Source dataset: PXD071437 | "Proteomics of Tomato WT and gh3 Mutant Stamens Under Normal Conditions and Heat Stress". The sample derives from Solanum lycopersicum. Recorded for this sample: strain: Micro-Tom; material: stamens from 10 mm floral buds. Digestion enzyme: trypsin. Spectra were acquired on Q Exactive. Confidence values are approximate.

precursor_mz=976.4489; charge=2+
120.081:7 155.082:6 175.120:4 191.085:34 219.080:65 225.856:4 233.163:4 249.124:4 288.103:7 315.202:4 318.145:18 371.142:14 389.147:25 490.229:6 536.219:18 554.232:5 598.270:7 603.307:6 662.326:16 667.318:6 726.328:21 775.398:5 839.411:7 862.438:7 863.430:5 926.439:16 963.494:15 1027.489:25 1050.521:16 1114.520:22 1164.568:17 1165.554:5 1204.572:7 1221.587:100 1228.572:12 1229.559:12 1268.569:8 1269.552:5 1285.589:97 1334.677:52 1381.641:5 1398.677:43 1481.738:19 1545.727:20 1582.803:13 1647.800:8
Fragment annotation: y1 +R (175.120) | y4 +EM[Oxidation]F (598.270) | y5 +Q (726.328) | y6 +I (839.411) | y7 +S (926.439) | y8 +T (1027.489) | y9 +S (1114.520) | y10 +N (1228.572) | y11 +G (1285.589) | y12 +I (1398.677) | y13 +F (1545.727) | b2 +M[Oxidation]A (219.080) | b5 +STF (554.232) | b6 +I (667.318) | y5-CH4SO (662.326) | y8-CH4SO (963.494) | y9-CH4SO (1050.521) | y10-CH4SO (1164.568) | y11-CH4SO (1221.587) | y11-NH3 (1268.569) | y12-CH4SO (1334.677) | y12-NH3 (1381.641) | y13-CH4SO (1481.738) | b2-CH4SO (155.082) | b3-H2O (288.103) | b4-H2O (389.147) | b5-CH4SO (490.229) | b5-H2O (536.219) | a2 (191.085) | int TF (249.124) | imm(F) (120.081)
Leading candidate: M[Oxidation]ASTFIGNSTSIQEM[Oxidation]FR [confident, 99%]
Modifications: oxidation on M1 and oxidation on M15
Chemical formula: C82H130N22O29S2
Calculated monoisotopic mass: 1950.8815 Da
Error: +0.9 ppm
Matched intensity: 86%
Backbone bonds with an ion: 12 of 16
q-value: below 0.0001
Precursor neutral mass: 1950.883 Da
Residues the ladder does not order: M1-A2, S3-T4, E14-F16